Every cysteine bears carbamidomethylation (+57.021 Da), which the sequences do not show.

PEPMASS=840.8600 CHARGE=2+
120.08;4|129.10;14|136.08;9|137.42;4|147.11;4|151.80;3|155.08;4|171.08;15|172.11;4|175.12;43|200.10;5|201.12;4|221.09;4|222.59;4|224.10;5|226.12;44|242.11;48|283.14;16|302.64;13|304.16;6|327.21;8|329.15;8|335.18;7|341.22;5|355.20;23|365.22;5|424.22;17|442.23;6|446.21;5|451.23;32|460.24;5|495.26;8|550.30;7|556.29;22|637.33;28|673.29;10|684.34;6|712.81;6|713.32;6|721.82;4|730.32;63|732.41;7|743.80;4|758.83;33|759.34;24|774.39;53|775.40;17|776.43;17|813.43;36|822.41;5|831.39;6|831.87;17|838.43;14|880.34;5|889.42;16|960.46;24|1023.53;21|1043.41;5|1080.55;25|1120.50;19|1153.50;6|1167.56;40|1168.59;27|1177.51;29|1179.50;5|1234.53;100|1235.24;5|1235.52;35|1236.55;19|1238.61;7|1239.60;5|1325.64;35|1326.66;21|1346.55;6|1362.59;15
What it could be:
* YGPQGGCADHSVFER as its M+1 isotope | 90%
PTMs: only the fixed ones | Theoretical neutral mass: 1678.7158 Da | Matched intensity: 48% | Cleavages seen: 14 of 14 | Source protein: Disintegrin and metalloproteinase domain-containing protein 10 (ADAM10, O14672) | Observed mass: 1679.705 Da (M+1 peak) | Order taken from the database: none
Ions assigned:
  120.08 immonium F
  136.08 immonium Y
  155.08 GP internal
  175.12 y1+
  221.09 b2+
  226.12 PQ internal
  283.14 GPQ internal
  304.16 y2+
  446.21 b4+
  451.23 y3+
  550.30 y4+
  637.33 y5+
  673.29 y12-NH3++
  721.82 y13-NH3++
  730.32 y13++
  758.83 y14++
  774.39 y6+
  831.87 p-NH3++
  889.42 y7+
  960.46 y8+
  1043.41 b10+
  1120.50 y9+
  1177.51 y10+
  1234.53 y11+
  1362.59 y12+

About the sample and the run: Sample: Homo sapiens. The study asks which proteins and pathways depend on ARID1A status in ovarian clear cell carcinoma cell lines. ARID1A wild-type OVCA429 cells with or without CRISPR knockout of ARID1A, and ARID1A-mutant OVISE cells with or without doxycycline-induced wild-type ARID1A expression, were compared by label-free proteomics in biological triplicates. Sample conditions: strain: OVISE; material: cultured cells; genotype: ARID1A mutant with tet-inducible wild-type ARID1A; treatment: vehicle (DMSO); time: 96 h; medium: RPMI 1640 with 10% fetal calf serum. Proteins were cut into peptides with trypsin. The peptide ions were fragmented by HCD.